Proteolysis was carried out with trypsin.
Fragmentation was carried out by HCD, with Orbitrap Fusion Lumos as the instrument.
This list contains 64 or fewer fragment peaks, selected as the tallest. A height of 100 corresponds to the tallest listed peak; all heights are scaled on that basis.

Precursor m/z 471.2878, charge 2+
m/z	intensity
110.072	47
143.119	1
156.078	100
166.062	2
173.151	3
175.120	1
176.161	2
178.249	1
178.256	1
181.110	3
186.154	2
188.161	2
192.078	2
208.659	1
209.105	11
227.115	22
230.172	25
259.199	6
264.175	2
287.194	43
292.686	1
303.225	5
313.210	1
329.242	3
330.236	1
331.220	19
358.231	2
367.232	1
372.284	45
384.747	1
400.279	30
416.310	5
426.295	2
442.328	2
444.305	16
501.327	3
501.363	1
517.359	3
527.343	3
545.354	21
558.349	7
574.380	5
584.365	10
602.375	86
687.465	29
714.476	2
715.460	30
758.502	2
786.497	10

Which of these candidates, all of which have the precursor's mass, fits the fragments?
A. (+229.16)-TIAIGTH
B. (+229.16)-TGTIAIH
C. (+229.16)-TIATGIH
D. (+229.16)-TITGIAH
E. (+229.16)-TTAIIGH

Candidate D: (+229.16)-TITGIAH. The number of matched b and y ions is 4 for A, 4 for B, 4 for C, 8 for D and 3 for E.

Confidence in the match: very strong, 99%
Interpreted peaks: y(1) at 156.078, b(4) at 602.375, immonium H at 110.072, b(5) at 715.460, a(5) at 687.465, cleaved tag at 230.172, y(2) at 227.115, b(3) at 545.354, b(1) at 331.220, b(2) at 444.305, y(2)-18 at 209.105, b(6) at 786.497, b(4)-18 at 584.365, a(2) at 416.310, a(4) at 574.380, a(1) at 303.225, b(3)-18 at 527.343, a(3) at 517.359, a(6) at 758.502, b(2)-18 at 426.295